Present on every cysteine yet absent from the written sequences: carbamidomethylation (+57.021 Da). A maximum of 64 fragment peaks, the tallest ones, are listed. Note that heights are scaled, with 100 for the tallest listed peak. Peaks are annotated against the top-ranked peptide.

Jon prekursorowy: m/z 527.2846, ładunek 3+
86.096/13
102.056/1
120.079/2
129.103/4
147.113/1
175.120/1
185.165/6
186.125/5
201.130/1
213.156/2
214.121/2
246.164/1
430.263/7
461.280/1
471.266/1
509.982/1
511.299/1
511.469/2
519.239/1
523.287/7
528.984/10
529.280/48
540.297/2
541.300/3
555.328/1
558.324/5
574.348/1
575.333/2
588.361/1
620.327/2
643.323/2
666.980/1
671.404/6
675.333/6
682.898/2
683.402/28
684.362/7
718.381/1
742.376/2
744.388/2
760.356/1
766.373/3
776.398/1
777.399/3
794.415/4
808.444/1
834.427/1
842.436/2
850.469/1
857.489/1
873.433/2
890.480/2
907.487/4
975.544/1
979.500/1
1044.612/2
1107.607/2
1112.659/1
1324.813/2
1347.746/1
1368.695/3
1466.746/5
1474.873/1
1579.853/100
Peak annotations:
* 147.113 = y1 +K
* 461.280 = y4 +AKD
* 574.348 = y5 +L
* 850.469 = y7 +FE
* 979.500 = y8 +E
* 1107.607 = y9 +K
* 1466.746 = y12 +VEM
* 213.156 = b2 +IV
* 129.103 = y1-H2O
* 675.333 = y11-H2O++
* 185.165 = a2
* 86.096 = imm L/I
* 102.056 = imm E
* 120.079 = imm F
Interpretation: IVEMKEFELAKDK [low, 40%]; else LVEMKEFELAKDK [low, 40%]; else VIEMKEFELAKDK [very low, 10%]

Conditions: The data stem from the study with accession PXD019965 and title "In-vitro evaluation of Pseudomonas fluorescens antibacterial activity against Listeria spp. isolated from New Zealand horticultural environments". The sample under study is from Pseudomonas fluorescens. The sample: material: cells; medium: BHI broth; time: 24 h growth; extract: whole-cell lysate, tryptic digest. Proteolysis: trypsin. Source instrument: TripleTOF 6600.